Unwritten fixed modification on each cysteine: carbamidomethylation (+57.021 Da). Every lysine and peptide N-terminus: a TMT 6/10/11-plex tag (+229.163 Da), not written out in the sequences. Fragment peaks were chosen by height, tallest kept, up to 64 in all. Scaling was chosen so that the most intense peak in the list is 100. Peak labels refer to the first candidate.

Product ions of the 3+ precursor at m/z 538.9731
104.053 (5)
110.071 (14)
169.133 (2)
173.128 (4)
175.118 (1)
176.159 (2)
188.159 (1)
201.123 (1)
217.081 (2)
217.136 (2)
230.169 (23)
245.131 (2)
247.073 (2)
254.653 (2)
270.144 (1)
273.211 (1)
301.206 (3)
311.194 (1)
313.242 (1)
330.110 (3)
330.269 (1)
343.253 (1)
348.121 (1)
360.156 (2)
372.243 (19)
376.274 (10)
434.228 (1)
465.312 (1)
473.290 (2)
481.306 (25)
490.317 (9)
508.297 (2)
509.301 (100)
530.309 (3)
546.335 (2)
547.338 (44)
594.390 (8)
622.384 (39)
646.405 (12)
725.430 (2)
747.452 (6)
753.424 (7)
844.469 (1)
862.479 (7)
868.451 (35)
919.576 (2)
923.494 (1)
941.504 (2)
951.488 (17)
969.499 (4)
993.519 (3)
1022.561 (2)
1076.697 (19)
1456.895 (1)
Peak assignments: 104.053 imm(M), 110.071 imm(H), 173.128 int TV-CO, 201.123 int TV, 217.081 int DT, 217.136 int LM-CO, 230.169 cleaved tag, 245.131 int LM, 247.073 int MD, 273.211 a1, 301.206 b1, 330.110 int MDT-H2O, 348.121 int MDT, 360.156 int LMD, 372.243 b2, 376.274 y1, 473.290 y2-NH3, 481.306 a3, 490.317 y2, 509.301 b3, 530.309 y3-NH3, 547.338 y3, 594.390 a4, 622.384 b4, 646.405 y4, 725.430 a5, 747.452 y5, 753.424 b5, 844.469 y6-H2O, 862.479 y6, 868.451 b6, 941.504 a7, 951.488 b7-H2O, 969.499 b7, 993.519 y7
Sequence: AAHLMDTVGNK (secure)
Elemental formula: C64[13C]8H121N17[15N]2O20S
Mass error: +0.6 ppm
Matched intensity: 90%
Species: Nematostella vectensis
Precursor neutral mass: 1613.897 Da
Order taken from the database: none

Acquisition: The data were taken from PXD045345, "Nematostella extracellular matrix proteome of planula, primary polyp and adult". Species of origin: Nematostella vectensis. Sample details: material: decellularized mesoglea (extracellular matrix). Proteins were cut into peptides with trypsin. Analysis was carried out on Q Exactive.